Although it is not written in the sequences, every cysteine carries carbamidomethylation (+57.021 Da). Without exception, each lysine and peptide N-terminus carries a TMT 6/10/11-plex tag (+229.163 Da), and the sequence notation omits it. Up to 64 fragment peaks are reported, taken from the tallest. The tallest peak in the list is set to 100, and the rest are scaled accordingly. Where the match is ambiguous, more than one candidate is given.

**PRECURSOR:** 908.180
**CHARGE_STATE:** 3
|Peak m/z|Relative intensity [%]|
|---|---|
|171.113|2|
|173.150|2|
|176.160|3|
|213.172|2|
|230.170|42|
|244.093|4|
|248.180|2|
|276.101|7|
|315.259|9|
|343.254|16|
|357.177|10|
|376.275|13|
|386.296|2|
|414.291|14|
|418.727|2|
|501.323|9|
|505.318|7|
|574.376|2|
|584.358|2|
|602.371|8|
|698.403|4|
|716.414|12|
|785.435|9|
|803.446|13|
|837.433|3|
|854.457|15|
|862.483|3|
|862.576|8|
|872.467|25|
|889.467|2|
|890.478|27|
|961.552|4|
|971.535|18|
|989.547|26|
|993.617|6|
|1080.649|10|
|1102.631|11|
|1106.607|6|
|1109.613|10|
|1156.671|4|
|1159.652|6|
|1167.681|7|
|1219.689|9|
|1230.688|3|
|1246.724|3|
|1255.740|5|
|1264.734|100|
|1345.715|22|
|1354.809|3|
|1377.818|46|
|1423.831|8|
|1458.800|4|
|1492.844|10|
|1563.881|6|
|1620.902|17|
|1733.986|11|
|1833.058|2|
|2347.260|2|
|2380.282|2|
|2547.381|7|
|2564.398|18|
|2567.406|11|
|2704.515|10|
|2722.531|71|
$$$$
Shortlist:
1. LASTNSSVLGADLPSSMKEK: 0.99
Modified residues: only the fixed ones; Molecular formula: C109[13C]12H207N26[15N]3O38S; Share of listed intensity explained: 84%; Bond coverage: 19 of 19; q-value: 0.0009; Protein: Treacle protein (TCOF1, Q13428); Location: 105-124; Stretches of unproven order: none
Annotation: 1264.734 y7, 2722.531 precursor, 1377.818 y8, 230.170 whole tag, 890.478 b7, 989.547 b8, 872.467 b7-H2O, 1345.715 b12, 971.535 b8-H2O, 1620.902 y11, 343.254 b1, 414.291 b2, 803.446 b6, 376.275 y1, 716.414 b5, 1733.986 y12, 1102.631 b9, 357.177 int. LGAD, 1492.844 y9, 1080.649 y5, 1109.613 b18^2, 785.435 b6-H2O, 501.323 b3, 315.259 a1, 862.576 y3, 602.371 b4, 1167.681 y6, 505.318 y2, 993.617 y4, 1159.652 b10, 1563.881 y10, 1458.800 b13, 961.552 a8, 698.403 b5-H2O, 244.093 int. GAD, 1230.688 b11, 862.483 a7, 1246.724 y7-H2O, 2380.282 y19, 1833.058 y13, 889.467 int. PSSMKE, 171.113 int. LG, 584.358 b4-H2O, 2347.260 b19, 386.296 a2, 574.376 a4

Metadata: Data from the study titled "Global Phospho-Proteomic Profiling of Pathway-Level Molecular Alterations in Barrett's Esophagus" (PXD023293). The sample material stems from Homo sapiens. Recorded for this sample: material: esophageal biopsy; multiplexed: Barrett's esophagus, paired adjacent normal and non-Barrett's control biopsies. Enzymatic digestion was performed using trypsin. Instrument used: Q Exactive HF-X. Multiply charged fragments may be listed at their singly charged m/z, since the data were charge-deconvoluted.